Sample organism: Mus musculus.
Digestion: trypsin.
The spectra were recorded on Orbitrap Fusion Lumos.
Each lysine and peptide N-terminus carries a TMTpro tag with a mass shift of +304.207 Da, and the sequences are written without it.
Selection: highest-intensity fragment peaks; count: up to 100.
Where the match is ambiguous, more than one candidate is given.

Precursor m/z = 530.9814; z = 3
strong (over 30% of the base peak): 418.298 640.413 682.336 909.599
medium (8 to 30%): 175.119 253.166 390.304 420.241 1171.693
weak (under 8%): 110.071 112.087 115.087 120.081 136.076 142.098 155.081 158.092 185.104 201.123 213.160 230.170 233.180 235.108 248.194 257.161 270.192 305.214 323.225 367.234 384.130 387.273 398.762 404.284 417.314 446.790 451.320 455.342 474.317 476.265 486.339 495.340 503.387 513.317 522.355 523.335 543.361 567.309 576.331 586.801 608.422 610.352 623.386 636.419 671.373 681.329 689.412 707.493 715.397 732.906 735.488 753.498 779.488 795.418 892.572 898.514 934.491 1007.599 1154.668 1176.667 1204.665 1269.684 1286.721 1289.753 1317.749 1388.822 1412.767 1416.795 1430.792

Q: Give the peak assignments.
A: 175.119 y1, 387.273 y3, 486.339 y4, 543.361 y5, 640.413 y6, 398.762 y7^2+, 909.599 y8, 1171.693 y10, 420.241 b1, 567.309 b2, 682.336 b3, 795.418 b4, 476.265 b5^2+, 1204.665 b8, 1317.749 b9, 158.092 y1-17, 257.161 y2-17, 623.386 y6-17, 779.488 y7-17, 892.572 y8-17, 446.790 y8-17^2+, 1007.599 y9-17, 1154.668 y10-17, 934.491 b5-17, 1176.667 a8, 1289.753 a9, 155.081 internal PG, 213.160 internal VI, 270.192 internal LR, 367.234 internal PGVI, 112.087 imm R-17, 120.081 imm F, 305.214 tag ion

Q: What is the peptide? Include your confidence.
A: N(+0.98)FDLRPGVIVR (prob. 0.99)

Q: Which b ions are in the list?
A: b1, b2, b3, b4, b5, b8 and b9.

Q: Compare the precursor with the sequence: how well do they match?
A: The m/z should be 530.9811 in theory, so the error is +0.6 ppm.

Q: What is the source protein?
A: S-adenosylmethionine synthase isoform type-1 (Mat1a, Q91X83), residues 353 to 363; the same sequence is also encoded elsewhere (other genes: 1).

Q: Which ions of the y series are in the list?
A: y1, y3, y4, y5, y6, y7, y8 and y10.